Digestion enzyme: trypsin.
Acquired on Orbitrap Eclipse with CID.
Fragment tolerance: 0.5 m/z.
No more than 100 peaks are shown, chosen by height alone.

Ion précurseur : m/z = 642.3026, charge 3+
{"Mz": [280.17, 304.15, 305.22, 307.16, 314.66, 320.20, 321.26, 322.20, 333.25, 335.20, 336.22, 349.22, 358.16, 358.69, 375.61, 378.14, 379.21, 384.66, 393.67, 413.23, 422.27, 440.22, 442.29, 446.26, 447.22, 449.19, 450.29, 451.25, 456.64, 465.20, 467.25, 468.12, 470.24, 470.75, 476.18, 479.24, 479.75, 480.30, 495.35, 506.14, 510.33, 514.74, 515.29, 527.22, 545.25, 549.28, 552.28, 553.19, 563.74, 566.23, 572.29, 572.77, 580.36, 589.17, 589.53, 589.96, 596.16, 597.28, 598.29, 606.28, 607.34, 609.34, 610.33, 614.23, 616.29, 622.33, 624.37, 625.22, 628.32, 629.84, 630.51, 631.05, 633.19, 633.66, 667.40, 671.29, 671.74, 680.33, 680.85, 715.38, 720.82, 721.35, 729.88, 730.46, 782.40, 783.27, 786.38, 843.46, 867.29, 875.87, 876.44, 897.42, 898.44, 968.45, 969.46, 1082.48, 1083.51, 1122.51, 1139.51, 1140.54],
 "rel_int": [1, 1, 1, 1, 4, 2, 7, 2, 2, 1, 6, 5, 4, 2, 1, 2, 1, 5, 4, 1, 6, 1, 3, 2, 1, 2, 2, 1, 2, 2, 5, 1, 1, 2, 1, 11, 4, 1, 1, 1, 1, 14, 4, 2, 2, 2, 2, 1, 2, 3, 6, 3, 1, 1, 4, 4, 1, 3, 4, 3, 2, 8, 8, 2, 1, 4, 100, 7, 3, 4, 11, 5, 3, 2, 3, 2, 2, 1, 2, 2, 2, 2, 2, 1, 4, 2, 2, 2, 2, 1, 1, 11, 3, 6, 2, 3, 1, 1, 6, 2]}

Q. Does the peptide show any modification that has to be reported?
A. Yes, report a TMTpro tag on the N-terminus.

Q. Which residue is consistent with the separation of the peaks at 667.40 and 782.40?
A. Gap: 115.00 | Match: aspartate (D) | Residue mass: 115.03

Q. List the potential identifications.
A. [+304.2071]-HGESAGNADDTVYER
ID confidence: 0.99

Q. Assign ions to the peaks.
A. 467.25 y3+ | 566.23 y4+ | 667.40 y5+ | 782.40 y6+ | 897.42 y7+ | 968.45 y8+ | 1082.48 y9+ | 1139.51 y10+ | 442.29 b1+ | 628.32 b3+ | 314.66 b3++ | 715.38 b4+ | 358.16 b4++ | 422.27 b6++ | 479.24 b7++ | 514.74 b8++ | 572.29 b9++ | 629.84 b10++ | 610.33 b3-H2O+ | 468.12 y3+ isotope | 783.27 y6+ isotope | 898.44 y7+ isotope | 969.46 y8+ isotope | 1083.51 y9+ isotope | 1140.54 y10+ isotope

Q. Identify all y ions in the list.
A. y3, y4, y5, y6, y7, y8, y9 and y10.

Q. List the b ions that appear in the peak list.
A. b1, b3, b4, b6, b7, b8, b9 and b10.

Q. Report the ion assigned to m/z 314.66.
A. The signal at m/z 314.66 corresponds to b3++, namely the first 3 residues (HGE), charge 2+.